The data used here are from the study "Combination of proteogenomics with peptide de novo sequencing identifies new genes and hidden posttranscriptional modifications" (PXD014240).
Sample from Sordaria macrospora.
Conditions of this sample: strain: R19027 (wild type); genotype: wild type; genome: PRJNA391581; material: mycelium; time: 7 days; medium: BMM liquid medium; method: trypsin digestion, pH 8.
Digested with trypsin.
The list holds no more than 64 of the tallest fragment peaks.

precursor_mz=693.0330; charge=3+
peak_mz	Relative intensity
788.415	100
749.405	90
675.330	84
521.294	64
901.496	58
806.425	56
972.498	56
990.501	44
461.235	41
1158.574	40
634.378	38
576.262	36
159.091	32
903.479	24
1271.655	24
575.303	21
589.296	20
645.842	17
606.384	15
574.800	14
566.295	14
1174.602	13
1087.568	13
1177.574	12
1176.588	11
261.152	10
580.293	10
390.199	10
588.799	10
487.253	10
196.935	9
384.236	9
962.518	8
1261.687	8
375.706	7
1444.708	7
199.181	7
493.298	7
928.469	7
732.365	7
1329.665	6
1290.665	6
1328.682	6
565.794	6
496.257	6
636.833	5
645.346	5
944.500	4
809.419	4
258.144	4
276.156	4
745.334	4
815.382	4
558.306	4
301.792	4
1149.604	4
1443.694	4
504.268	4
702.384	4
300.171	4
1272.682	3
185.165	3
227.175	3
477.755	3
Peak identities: 276.16 y2 +EK; 390.20 y3 +N; 461.24 y4 +A; 576.26 y5 +D; 675.33 y6 +V; 788.42 y7 +I; 901.50 y8 +L; 1087.57 y9 +W; 1174.60 y10 +S; 1271.66 y11 +P; 1328.68 y12 +G; 384.24 b3 +RLN; 521.29 b4 +H; 261.15 b4++; 634.38 b5 +I; 749.41 b6 +N(deam); 806.43 b7 +G; 903.48 b8 +P; 990.50 b9 +S; 1176.59 b10 +W; 588.80 b10++; 645.35 b11++ +L; 258.14 y2-H2O; 504.27 b4-NH3; 972.50 b9-H2O; 1158.57 b10-H2O; 636.83 b11-NH3++; 493.30 a4; 606.38 a5; 962.52 a9; 199.18 internal LI-CO; 227.18 internal LI; 300.17 internal WL; 159.09 W immonium
First choice: RLNHIN(deam)GPSWLIVDANEK (high)
PTMs: deamidation on N6
Elemental formula: C92H145N27O28
Mass error: +0.9 ppm
Share of listed intensity explained: 80%
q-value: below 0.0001
Protein: Amine oxidase domain-containing protein (SMACR_02507, A0A8S8ZV60)
Protein positions: 23-40
Order not fixed by the main ion series: R1-N3, E17-K18